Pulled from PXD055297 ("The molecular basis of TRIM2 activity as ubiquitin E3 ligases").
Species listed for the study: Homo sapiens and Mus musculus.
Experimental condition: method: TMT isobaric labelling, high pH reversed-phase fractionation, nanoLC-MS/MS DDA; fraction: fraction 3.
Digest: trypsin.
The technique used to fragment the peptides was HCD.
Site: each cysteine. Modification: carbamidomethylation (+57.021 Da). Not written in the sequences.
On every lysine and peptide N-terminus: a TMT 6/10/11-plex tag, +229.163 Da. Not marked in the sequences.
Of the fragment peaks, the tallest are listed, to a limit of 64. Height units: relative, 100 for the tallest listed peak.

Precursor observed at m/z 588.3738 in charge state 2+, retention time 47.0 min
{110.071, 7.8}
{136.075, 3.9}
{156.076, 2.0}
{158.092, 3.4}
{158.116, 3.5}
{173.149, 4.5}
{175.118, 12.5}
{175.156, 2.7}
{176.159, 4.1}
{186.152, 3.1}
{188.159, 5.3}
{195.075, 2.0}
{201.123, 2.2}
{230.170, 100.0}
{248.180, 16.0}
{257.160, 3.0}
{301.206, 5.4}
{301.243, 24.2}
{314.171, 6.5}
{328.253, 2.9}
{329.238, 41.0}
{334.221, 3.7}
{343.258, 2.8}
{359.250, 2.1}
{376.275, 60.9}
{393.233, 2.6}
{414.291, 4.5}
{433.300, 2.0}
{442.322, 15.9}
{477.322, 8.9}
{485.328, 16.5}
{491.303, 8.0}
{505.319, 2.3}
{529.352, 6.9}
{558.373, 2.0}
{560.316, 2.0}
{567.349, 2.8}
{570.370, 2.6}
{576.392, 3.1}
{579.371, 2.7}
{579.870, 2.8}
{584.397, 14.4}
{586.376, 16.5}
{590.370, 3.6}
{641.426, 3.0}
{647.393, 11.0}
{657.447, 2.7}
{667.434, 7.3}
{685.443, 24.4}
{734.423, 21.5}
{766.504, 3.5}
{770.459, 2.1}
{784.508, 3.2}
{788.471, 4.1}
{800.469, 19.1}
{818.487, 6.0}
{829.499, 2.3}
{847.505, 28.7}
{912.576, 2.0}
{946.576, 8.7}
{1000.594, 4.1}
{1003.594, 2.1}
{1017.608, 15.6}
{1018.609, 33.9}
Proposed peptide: VLSGVDK
Certainty: 0.99
Alternatives: nothing close
Formula: C47[13C]8H96N10[15N]2O15
Error: +0.3 ppm
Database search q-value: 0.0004
Protein's organism: Mus musculus
Stretches of unproven order: none
Fragment matches:
{110.071, 7.8} = none
{136.075, 3.9} = none
{156.076, 2.0} = none
{158.092, 3.4} = none
{158.116, 3.5} = none
{173.149, 4.5} = none
{175.118, 12.5} = none
{175.156, 2.7} = none
{176.159, 4.1} = none
{186.152, 3.1} = none
{188.159, 5.3} = none
{195.075, 2.0} = none
{201.123, 2.2} = internal-LS
{230.170, 100.0} = intact tag
{248.180, 16.0} = none
{257.160, 3.0} = none
{301.206, 5.4} = none
{301.243, 24.2} = a1
{314.171, 6.5} = none
{328.253, 2.9} = none
{329.238, 41.0} = b1
{334.221, 3.7} = none
{343.258, 2.8} = none
{359.250, 2.1} = y1-NH3
{376.275, 60.9} = y1
{393.233, 2.6} = none
{414.291, 4.5} = none
{433.300, 2.0} = none
{442.322, 15.9} = b2
{477.322, 8.9} = none
{485.328, 16.5} = none
{491.303, 8.0} = y2
{505.319, 2.3} = none
{529.352, 6.9} = b3
{558.373, 2.0} = none
{560.316, 2.0} = none
{567.349, 2.8} = none
{570.370, 2.6} = none
{576.392, 3.1} = none
{579.371, 2.7} = precursor-H2O²⁺
{579.870, 2.8} = precursor-H2O²⁺ iso1
{584.397, 14.4} = none
{586.376, 16.5} = b4
{590.370, 3.6} = y3
{641.426, 3.0} = none
{647.393, 11.0} = y4
{657.447, 2.7} = a5
{667.434, 7.3} = b5-H2O
{685.443, 24.4} = b5
{734.423, 21.5} = y5
{766.504, 3.5} = none
{770.459, 2.1} = none
{784.508, 3.2} = none
{788.471, 4.1} = none
{800.469, 19.1} = b6
{818.487, 6.0} = none
{829.499, 2.3} = y6-H2O
{847.505, 28.7} = y6
{912.576, 2.0} = none
{946.576, 8.7} = none
{1000.594, 4.1} = none
{1003.594, 2.1} = none
{1017.608, 15.6} = none
{1018.609, 33.9} = none